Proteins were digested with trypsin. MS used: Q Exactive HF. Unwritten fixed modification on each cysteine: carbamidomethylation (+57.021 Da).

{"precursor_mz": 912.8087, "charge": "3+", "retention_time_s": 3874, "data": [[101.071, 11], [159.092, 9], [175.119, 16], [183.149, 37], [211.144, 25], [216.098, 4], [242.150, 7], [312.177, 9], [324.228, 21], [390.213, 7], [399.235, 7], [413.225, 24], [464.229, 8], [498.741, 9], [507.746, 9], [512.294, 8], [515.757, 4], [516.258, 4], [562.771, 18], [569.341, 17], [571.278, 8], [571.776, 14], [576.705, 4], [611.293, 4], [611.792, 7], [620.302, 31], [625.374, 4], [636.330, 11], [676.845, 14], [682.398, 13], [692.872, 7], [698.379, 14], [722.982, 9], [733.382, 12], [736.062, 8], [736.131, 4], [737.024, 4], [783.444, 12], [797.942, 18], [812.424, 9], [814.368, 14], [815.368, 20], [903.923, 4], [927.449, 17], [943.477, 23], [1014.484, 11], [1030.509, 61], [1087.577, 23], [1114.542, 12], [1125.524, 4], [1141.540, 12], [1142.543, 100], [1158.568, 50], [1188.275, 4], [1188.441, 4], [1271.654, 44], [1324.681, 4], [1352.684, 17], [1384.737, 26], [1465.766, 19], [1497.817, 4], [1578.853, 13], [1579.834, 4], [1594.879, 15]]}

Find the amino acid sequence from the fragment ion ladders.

A precursor at m/z 912.8087 with charge 3+ means a neutral mass of 2735.404 Da.

We read the y series from the C-terminus, starting from water plus a proton (19.018):
y1 175.119: +156.101 = R
y2 312.177: +137.058 = H
y3 413.225: +101.048 = T
y4 512.294: +99.069 = V
y5 625.374: +113.080 = L/I
y6 682.398: +57.024 = G
y7 783.444: +101.046 = T
y8 943.477: +160.033 = C(+57.02)
y9 1030.509: +87.032 = S
y10 1158.568: +128.059 = Q
y11 1271.654: +113.086 = L/I
y12 1384.737: +113.083 = L/I
y13 1497.817: +113.080 = L/I
y14 1594.879: +97.062 = P
Taking the last y ion from MH+ leaves 1141.53 = a stretch of undetermined residues

Reading from the N-terminal end, the b series starts at a proton (1.007):
b? 399.235: +398.228 = a stretch of undetermined residues
b? 569.341: +170.106 = possibly A + V, or G + L/I (order not shown)
b? 698.379: +129.038 = E
b? 812.424: +114.045 = N
b? 927.449: +115.025 = D
b? 1014.484: +87.035 = S
b? 1142.543: +128.059 = Q
b? 1352.684: +210.141 = possibly L/I + P (order not shown)
b? 1465.766: +113.082 = L/I
b? 1578.853: +113.087 = L/I

From these steps alone: {398.228}{170.106}ENDSQPLLLQSCTGLVTHR. L stands for leucine or isoleucine, which have the same mass.

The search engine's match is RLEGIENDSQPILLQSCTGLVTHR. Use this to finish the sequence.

The gap of 398.228 is RLE, calculated 398.228.
The gap of 170.106 is GI, calculated 170.106.
Total: 2735.402 Da calculated, 2735.404 Da from the precursor.

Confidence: near certain, 99%
Identified fragments:
101.071	imm(Q)
175.119	y1
183.149	int. PI-CO
211.144	int. PI
216.098	int. SQ
242.150	int. LQ
312.177	y2
324.228	int. PIL
399.235	b3
413.225	y3
464.229	b8 2+
498.741	b9-H2O 2+
507.746	b9 2+
512.294	y4
515.757	y9 2+
516.258	y9 2+ iso1
562.771	b10-H2O 2+
569.341	b5
571.278	y10-NH3 2+
571.776	b10 2+
611.293	b11-H2O 2+
611.792	b11-NH3 2+
620.302	b11 2+
625.374	y5
636.330	y11 2+
676.845	b12 2+
682.398	y6
692.872	y12 2+
698.379	b6
733.382	b13 2+
783.444	y7
797.942	y14 2+
812.424	b7
927.449	b8
943.477	y8
1014.484	b9
1030.509	y9
1114.542	a10
1125.524	b10-NH3
1141.540	y10-NH3
1142.543	b10
1158.568	y10
1271.654	y11
1324.681	a12
1352.684	b12
1384.737	y12
1465.766	b13
1497.817	y13
1578.853	b14
1594.879	y14